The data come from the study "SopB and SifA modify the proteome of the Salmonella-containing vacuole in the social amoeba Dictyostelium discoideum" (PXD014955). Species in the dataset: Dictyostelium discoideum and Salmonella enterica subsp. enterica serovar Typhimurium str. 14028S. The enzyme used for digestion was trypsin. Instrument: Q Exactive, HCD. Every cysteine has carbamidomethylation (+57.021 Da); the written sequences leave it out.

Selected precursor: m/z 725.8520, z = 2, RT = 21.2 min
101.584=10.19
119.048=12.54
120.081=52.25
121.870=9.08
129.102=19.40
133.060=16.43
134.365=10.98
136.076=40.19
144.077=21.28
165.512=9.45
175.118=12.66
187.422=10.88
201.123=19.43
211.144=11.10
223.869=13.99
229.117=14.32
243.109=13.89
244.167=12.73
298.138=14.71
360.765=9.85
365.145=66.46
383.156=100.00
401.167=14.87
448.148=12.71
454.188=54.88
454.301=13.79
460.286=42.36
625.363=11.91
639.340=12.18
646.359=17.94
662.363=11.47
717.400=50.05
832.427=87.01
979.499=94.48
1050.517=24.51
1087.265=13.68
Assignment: (pyro)-QSTTAFDAWATLR 99%
Molecular formula: C65H95N17O21 | Calculated monoisotopic mass: 1449.6888 Da | Share of listed intensity explained: 57% | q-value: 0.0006 | Protein's organism: Dictyostelium discoideum | Observed mass: 1449.689 Da
Fragment assignments: 175.118 y1 | 460.286 y4 | 646.359 y5 | 717.400 y6 | 832.427 y7 | 979.499 y8 | 1050.517 y9 | 401.167 b4 | 383.156 b4-H2O | 454.188 b5-H2O | 120.081 Imm-F